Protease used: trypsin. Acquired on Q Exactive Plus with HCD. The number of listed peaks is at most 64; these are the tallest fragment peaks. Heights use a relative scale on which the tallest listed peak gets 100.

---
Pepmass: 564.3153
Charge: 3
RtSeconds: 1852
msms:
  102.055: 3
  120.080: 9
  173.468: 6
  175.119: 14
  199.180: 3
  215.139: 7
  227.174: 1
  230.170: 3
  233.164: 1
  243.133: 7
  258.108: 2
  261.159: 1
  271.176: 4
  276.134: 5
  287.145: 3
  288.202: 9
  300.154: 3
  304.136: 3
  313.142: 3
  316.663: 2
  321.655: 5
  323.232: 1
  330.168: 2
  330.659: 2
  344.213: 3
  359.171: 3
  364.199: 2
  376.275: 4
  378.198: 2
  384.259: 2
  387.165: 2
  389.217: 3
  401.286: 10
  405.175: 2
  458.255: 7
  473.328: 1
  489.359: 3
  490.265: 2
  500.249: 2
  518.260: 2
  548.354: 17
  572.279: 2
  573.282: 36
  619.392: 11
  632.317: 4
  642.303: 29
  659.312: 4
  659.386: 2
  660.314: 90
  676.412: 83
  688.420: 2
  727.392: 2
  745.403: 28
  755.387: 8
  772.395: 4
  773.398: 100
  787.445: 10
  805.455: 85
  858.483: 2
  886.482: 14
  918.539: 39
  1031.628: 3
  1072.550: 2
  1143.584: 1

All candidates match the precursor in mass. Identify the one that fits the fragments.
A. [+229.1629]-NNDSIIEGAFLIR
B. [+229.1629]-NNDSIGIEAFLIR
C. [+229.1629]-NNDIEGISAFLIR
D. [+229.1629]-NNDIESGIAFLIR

The answer is [+229.1629]-NNDSIIEGAFLIR, option A. Number of matched b and y ions: 17 for A, 14 for B, 10 for C and 10 for D.

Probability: 99%
Peaks accounted for: 102.055 imm. E | 120.080 imm. F | 175.119 y(1) | 199.180 internal II-CO | 215.139 internal IE-CO | 227.174 internal II | 230.170 whole tag | 233.164 internal FL-CO | 243.133 internal IE | 258.108 internal EGA | 261.159 internal FL | 271.176 y(2)-NH3 | 276.134 internal GAF | 288.202 y(2) | 300.154 internal IEG | 344.213 b(1) | 384.259 y(3)-NH3 | 389.217 internal GAFL | 401.286 y(3) | 405.175 internal EGAF | 458.255 b(2) | 548.354 y(4) | 573.282 b(3) | 619.392 y(5) | 632.317 a(4) | 642.303 b(4)-H2O | 659.386 y(6)-NH3 | 660.314 b(4) | 676.412 y(6) | 745.403 a(5) | 755.387 b(5)-H2O | 773.398 b(5) | 787.445 y(7)-H2O | 805.455 y(7) | 858.483 a(6) | 886.482 b(6) | 918.539 y(8) | 1031.628 y(9) | 1072.550 b(8) | 1143.584 b(9)